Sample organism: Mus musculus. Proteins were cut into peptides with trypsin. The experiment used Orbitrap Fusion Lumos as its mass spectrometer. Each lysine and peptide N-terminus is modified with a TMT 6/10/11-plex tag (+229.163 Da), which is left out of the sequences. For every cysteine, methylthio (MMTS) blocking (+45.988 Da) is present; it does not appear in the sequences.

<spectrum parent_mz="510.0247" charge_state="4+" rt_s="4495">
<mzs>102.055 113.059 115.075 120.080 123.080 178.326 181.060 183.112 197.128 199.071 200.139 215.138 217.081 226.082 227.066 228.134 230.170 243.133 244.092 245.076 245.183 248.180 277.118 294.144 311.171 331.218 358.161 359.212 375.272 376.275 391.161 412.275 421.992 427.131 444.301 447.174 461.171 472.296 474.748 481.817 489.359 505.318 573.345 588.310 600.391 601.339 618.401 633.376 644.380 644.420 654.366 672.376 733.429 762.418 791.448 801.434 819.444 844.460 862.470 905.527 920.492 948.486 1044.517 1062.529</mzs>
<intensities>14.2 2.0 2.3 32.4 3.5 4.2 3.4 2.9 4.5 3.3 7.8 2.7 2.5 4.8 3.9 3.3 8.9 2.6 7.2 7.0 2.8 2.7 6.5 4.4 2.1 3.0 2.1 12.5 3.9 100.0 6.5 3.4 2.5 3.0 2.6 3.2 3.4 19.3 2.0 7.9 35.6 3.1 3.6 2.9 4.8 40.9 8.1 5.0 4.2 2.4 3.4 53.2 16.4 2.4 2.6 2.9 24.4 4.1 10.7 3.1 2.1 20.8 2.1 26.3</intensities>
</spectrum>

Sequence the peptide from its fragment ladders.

A neutral mass of 2036.070 Da follows from the precursor at m/z 510.0247 with charge 4+.

y series from the C-terminal end, starting value H2O + H+ (19.018):
y1 376.275: +357.257 = K(+229.16)
y2 489.359: +113.084 = L/I
y3 618.401: +129.042 = E
y4 733.429: +115.028 = D
y5 862.470: +129.041 = E
What remains between the final y ion and the whole peptide (MH+)? 1174.61 = a gap of unknown composition

b fragments, read from the N-terminus, starting with one proton (1.007):
b1 359.212: +358.205 = E with the terminal +229.16
b2 472.296: +113.084 = L/I
b3 601.339: +129.043 = possibly E
b4 672.376: +71.037 = A
b5 819.444: +147.068 = F
b6 948.486: +129.042 = E
b7 1062.529: +114.043 = N

b 1062.529 plus y 862.470 differs from the neutral mass plus two protons by 113.09 = L/I

These steps get as far as EL(129.043 Da)AFENLEDELK, leaving the gaps open. Read L as L or I.

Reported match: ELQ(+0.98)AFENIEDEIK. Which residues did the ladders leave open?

- Q(+0.98): calculated 129.043, observed 129.043
Peptide mass: 2036.072 Da (calculated).

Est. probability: 99%
Assignments:
m/z 102.06: E immonium
m/z 120.08: F immonium
m/z 200.14: int(NI-CO)
m/z 215.14: int(LQ(+0.98)-CO)
m/z 217.08: int(ED-CO)
m/z 226.08: int(EN-H2O)
m/z 227.07: int(ED-H2O)
m/z 228.13: int(NI)
m/z 230.17: intact tag
m/z 243.13: int(LQ(+0.98))
m/z 244.09: int(EN)
m/z 245.08: int(ED)
m/z 245.18: y2 2+
m/z 277.12: int(FE)
m/z 331.22: a1
m/z 358.16: int(IED)
m/z 359.21: b1
m/z 376.28: y1
m/z 391.16: int(FEN)
m/z 444.30: a2
m/z 472.30: b2
m/z 489.36: y2
m/z 573.35: a3
m/z 600.39: y3-H2O
m/z 601.34: b3
m/z 618.40: y3
m/z 644.38: a4
m/z 654.37: b4-H2O
m/z 672.38: b4
m/z 733.43: y4
m/z 791.45: a5
m/z 801.43: b5-H2O
m/z 819.44: b5
m/z 844.46: y5-H2O
m/z 862.47: y5
m/z 920.49: a6
m/z 948.49: b6
m/z 1044.52: b7-H2O
m/z 1062.53: b7